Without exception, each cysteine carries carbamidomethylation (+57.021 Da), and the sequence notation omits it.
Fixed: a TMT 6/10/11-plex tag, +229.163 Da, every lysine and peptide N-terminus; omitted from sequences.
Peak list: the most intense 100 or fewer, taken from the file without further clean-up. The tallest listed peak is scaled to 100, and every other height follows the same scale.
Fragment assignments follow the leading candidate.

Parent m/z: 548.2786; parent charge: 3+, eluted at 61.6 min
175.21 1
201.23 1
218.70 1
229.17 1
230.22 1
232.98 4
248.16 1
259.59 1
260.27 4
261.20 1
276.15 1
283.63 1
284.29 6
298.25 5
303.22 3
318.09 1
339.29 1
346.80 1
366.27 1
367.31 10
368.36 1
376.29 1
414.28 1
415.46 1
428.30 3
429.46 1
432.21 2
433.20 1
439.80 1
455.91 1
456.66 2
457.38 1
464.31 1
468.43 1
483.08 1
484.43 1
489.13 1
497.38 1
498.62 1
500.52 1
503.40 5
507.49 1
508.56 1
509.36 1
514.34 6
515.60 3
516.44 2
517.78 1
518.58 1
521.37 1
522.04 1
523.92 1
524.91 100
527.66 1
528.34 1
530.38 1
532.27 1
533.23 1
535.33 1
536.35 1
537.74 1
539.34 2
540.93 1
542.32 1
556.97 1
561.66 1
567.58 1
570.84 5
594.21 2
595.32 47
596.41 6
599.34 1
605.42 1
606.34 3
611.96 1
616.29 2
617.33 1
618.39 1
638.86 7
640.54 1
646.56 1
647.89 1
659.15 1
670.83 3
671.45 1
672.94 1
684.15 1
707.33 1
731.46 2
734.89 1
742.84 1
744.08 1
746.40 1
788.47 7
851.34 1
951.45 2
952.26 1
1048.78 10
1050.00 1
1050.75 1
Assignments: {"303.22": "y2 +QR", "503.40": "y4 +AE", "616.29": "y5 +L", "731.46": "y6 +N[Deamidated]", "788.47": "y7 +G", "1048.78": "y9 +PY", "524.91": "y9^2+", "638.86": "y11^2+ +PM", "367.31": "b1 +H", "232.98": "b2^2+ +P", "595.32": "b3 +M", "298.25": "b3^2+", "428.30": "b5^2+ +PY", "514.34": "b7^2+ +GN[Deamidated]", "570.84": "b8^2+ +L", "606.34": "b9^2+ +A", "670.83": "b10^2+ +E", "368.36": "b1 isotope", "596.41": "b3 isotope", "617.33": "y5 isotope"}
Likeliest peptide: HPMPYGN[Deamidated]LAEQR (confidence 99%)
Mods: deamidation on N7
Chemical formula: C69[13C]4H112N19[15N]O21S
Precursor error: +0.2 ppm
Matched intensity: 78%
Cleavages seen: 9 of 11
Protein: Cobalamin synthesis protein P47K (PAPYR_6463, A0ABQ8UME8)
Position in protein: 718-729
Species: Paratrimastix pyriformis
Measured neutral mass: 1641.814 Da
Residues whose order the peaks leave open: P4-Y5, Q11-R12

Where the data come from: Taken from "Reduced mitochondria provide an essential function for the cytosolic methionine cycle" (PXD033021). Species of origin: Paratrimastix pyriformis. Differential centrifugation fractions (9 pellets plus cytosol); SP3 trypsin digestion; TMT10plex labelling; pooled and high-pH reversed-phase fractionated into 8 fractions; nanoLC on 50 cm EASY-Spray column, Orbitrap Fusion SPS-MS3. Experimental condition: material: cells; tmt channels: differential centrifugation subcellular fractions (LOPIT). The digesting enzyme was trypsin. Instrument used: Orbitrap Fusion. Fragmentation used: CID. MS2 resolution: low (0.5 m/z tolerance).